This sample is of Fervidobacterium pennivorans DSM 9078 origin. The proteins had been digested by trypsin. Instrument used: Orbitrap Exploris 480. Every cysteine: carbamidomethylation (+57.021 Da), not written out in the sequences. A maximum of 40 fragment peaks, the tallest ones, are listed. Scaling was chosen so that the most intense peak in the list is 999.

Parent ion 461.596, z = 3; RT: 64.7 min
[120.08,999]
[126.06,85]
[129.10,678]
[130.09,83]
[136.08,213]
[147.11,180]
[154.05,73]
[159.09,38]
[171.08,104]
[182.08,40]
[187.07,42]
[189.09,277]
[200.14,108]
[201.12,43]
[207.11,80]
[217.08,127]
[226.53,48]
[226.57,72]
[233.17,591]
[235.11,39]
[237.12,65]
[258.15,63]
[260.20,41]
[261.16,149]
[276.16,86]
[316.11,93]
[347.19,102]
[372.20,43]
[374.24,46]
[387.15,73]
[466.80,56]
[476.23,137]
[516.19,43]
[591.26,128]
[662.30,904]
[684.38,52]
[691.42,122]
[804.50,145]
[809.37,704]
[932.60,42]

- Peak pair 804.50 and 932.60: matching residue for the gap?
  That is a gap of 128.10, so it matches lysine (K) (residue mass 128.09).

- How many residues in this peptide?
  Residue count: 12.

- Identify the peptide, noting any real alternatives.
  SEAYKLGFINLK
Confidence: 99%
Close rivals: none

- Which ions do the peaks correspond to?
  147.11 y1; 260.20 y2; 374.24 y3; 691.42 y6; 804.50 y7; 932.60 y8; 466.80 y8++; 217.08 b2; 129.10 y1-H2O; 130.09 y1-NH3; 189.09 a2; 120.08 imm F; 136.08 imm Y

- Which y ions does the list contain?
  y1, y2, y3, y6, y7 and y8.